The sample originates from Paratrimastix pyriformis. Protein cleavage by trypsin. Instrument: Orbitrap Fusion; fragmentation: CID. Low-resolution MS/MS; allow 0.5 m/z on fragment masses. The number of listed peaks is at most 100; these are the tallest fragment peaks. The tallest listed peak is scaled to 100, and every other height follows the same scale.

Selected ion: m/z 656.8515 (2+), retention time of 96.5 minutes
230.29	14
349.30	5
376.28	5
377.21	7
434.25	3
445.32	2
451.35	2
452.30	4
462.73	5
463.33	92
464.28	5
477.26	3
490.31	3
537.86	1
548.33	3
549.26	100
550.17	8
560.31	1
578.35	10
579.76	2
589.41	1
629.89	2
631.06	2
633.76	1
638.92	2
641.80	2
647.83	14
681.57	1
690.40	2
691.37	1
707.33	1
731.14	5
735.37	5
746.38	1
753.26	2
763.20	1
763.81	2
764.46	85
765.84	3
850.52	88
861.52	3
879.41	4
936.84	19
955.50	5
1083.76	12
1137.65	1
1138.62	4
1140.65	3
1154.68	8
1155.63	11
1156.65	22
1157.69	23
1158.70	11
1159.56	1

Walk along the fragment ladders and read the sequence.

From precursor m/z 656.8515 and charge 2+, the neutral mass comes to 1311.688 Da.

Starting from water plus a proton (19.018), the y series reads from the C-terminus:
y1 376.28: +357.26 = K(+229.16)
y2 463.33: +87.05 = S
y3 578.35: +115.02 = D
y4 764.46: +186.11 = W
y5 879.41: +114.95 = D
Between the last y ion and the whole peptide (MH+): 433.29 = perhaps F + G, or G + M(+15.99), after taking off the terminal +229.16 (order unknown)

Series: b; read from: N-terminus; start: a proton (1.007):
b1 377.21: +376.20 = F with the terminal +229.16
b2 434.25: +57.04 = G
b3 549.26: +115.01 = D
b4 735.37: +186.11 = W
b5 850.52: +115.15 = D
Spacing between the final b ion and MH+ minus water: 444.17 = perhaps K(+229.16) + S (order unknown)

(+229.16)-FGDWDSK(+229.16) is the matched peptide, and its calculated mass is 1311.686 Da.

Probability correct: 99%
Peak assignments:
  349.30 a1
  376.28 y1
  377.21 b1
  434.25 b2
  445.32 y2-18
  463.33 y2
  464.28 y2 M+1
  549.26 b3
  550.17 b3 M+1
  578.35 y3
  647.83 prec-18^2
  735.37 b4
  764.46 y4
  850.52 b5
  861.52 y5-18
  879.41 y5